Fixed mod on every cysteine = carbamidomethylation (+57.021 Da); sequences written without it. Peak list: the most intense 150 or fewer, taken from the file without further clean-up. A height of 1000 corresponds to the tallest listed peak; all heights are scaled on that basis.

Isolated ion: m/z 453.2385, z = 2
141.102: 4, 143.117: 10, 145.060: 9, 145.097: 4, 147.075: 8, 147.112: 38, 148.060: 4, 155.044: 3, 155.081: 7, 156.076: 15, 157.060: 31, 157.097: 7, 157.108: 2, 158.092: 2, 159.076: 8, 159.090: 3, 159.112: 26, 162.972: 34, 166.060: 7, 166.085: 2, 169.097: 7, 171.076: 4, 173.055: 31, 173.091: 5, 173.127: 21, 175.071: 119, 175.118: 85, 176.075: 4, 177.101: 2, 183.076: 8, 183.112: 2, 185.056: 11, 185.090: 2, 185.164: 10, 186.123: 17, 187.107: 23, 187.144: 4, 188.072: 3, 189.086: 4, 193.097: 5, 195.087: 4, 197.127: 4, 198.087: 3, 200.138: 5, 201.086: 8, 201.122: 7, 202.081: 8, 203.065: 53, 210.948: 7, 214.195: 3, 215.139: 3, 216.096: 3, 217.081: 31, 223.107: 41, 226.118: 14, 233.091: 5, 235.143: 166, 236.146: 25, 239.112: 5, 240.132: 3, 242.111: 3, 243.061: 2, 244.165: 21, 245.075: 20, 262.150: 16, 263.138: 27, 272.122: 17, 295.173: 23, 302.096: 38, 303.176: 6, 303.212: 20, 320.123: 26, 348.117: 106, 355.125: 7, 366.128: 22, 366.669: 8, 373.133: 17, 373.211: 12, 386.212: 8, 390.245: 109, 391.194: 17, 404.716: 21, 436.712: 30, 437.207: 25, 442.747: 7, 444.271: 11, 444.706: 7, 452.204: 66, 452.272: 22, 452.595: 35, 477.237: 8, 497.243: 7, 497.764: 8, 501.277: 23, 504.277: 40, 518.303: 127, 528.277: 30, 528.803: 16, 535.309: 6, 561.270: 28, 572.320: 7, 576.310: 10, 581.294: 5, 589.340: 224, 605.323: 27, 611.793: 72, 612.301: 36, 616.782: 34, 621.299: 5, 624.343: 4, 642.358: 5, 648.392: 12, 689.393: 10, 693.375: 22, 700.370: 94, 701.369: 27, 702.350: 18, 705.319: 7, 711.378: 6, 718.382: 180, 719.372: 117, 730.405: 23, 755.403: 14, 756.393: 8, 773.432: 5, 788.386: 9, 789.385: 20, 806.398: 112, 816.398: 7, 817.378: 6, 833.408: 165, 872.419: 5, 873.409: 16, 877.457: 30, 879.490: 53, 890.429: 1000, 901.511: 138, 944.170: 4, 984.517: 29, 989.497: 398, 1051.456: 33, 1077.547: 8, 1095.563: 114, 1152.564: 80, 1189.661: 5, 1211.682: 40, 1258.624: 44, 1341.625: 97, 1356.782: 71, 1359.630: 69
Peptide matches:
- VSNTLESR (confidence 90%)
Modifications: none | Error: +1.1 ppm | Matched intensity: 9% | Bond coverage: 7 of 7
Matched peaks: 157.108 y1-18, 158.092 y1-17, 159.112 a2, 169.097 b2-18, 175.118 y1, 187.107 b2, 262.150 y2, 391.194 y3, 504.277 y4, 605.323 y5, 719.372 y6, 788.386 y7-18, 806.398 y7

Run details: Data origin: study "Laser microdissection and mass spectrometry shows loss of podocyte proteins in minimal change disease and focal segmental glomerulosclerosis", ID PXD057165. Organism(s): Homo sapiens. Conditions of this sample: material: kidney glomeruli (laser-microdissected, FFPE biopsy); clinical group: control (time zero kidney transplant). Proteolysis: trypsin. MS instrument: Q Exactive.